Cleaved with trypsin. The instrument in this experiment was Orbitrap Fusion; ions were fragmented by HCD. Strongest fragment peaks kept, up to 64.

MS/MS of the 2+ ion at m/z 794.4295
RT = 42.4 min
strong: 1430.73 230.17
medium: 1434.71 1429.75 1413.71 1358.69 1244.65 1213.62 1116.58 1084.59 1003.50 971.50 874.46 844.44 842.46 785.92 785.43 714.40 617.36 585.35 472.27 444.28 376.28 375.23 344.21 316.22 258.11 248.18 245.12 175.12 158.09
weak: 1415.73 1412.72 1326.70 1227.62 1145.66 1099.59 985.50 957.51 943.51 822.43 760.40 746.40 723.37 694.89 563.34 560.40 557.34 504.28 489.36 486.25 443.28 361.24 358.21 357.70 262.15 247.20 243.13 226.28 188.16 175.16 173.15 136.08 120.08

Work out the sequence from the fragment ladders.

The precursor sits at m/z 794.4295 with charge 2+, so the neutral mass is 1586.844 Da.

From the C-terminus, the y series, with water plus one proton (19.018) as its origin:
y1 175.12: +156.10 = R
y2 262.15: +87.03 = S
y3 375.23: +113.08 = L/I
y4 504.28: +129.05 = E
y5 617.36: +113.08 = L/I
y6 746.40: +129.04 = E
y7 874.46: +128.06 = Q
y8 1003.50: +129.04 = E
y9 1116.58: +113.08 = L/I
y10 1244.65: +128.07 = Q
Last y -> MH+ (whole peptide): 343.20 = N with the terminal +229.16

The b ions, taken from the N-terminus, build up from a proton (1.007):
b1 344.21: +343.20 = N with the terminal +229.16
b2 472.27: +128.06 = Q
b3 585.35: +113.08 = L/I
b4 714.40: +129.05 = E
b5 842.46: +128.06 = Q
b6 971.50: +129.04 = E
b7 1084.59: +113.09 = L/I
b8 1213.62: +129.03 = E
b9 1326.70: +113.08 = L/I
MH+ less water exceeds the last b ion by 243.14, corresponding to maybe R + S; order not shown

Record: peptide [TMT6plex]-NQLEQELELSR, matched; mass 1586.847 Da, calculated. The masses do not tell L from I, so that choice is not read from the ladders.

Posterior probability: 0.99
Peak labels: y1-NH3 (158.09), y1 (175.12), whole tag (230.17), int. LE (243.13), y2-NH3 (245.12), int. EQ (258.11), y2 (262.15), a1 (316.22), b1 (344.21), y3-NH3 (358.21), y3 (375.23), a2 (444.28), b2 (472.27), y4 (504.28), b3 (585.35), y5 (617.36), b4 (714.40), y6 (746.40), precursor-H2O²⁺ (785.43), precursor-NH3²⁺ (785.92), b5 (842.46), y7 (874.46), a6 (943.51), b6 (971.50), y8-H2O (985.50), y8 (1003.50), b7 (1084.59), y9 (1116.58), b8 (1213.62), y10-NH3 (1227.62), y10 (1244.65), b9 (1326.70)